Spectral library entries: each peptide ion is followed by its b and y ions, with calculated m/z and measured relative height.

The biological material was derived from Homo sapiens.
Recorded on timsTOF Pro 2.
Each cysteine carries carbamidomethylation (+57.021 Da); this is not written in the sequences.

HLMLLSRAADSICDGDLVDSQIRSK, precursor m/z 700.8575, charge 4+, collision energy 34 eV
251.150	70	b2
390.246	47	y3
466.762	60	y8++
497.287	62	b9++
503.330	59	y4
523.304	63	y9++
598.316	69	b11++
609.328	45	y11++
631.389	33	y5
654.858	100	b12++
695.391	90	b6
718.421	47	y6
734.874	70	b13++
792.387	50	b14++
833.448	92	y7
851.492	61	b7
878.411	71	b16++
904.428	58	y16++
932.516	67	y8
984.487	62	b18++
1045.600	14	y9
1053.516	40	y19++
1108.593	42	b10
1160.627	24	y10

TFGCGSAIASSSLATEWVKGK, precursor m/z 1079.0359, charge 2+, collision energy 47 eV
332.229	94	y3
681.266	62	b7
746.420	65	y6
794.350	100	b8
847.467	60	y7
865.387	86	b9
918.504	48	y8
1031.588	44	y9
1118.620	48	y10
1292.684	63	y12
1363.722	63	y13

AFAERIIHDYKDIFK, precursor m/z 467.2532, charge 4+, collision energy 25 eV
407.265	95	y3
522.292	86	y4
650.387	77	y5
730.370	100	b12++
788.928	72	y12++
801.462	74	b7
813.451	99	y6
860.446	21	b14++
928.477	30	y7

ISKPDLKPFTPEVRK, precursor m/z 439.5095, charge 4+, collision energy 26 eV
314.692	73	y5++
329.218	63	b3
402.282	96	y3
438.751	83	y7++
487.277	54	y8++
531.325	40	y4
541.298	100	b5
551.324	50	y9++
607.866	61	y10++
628.378	70	y5
713.906	72	y12++
729.425	25	y6
782.477	45	b7
876.494	48	y7
879.530	49	b8
973.547	60	y8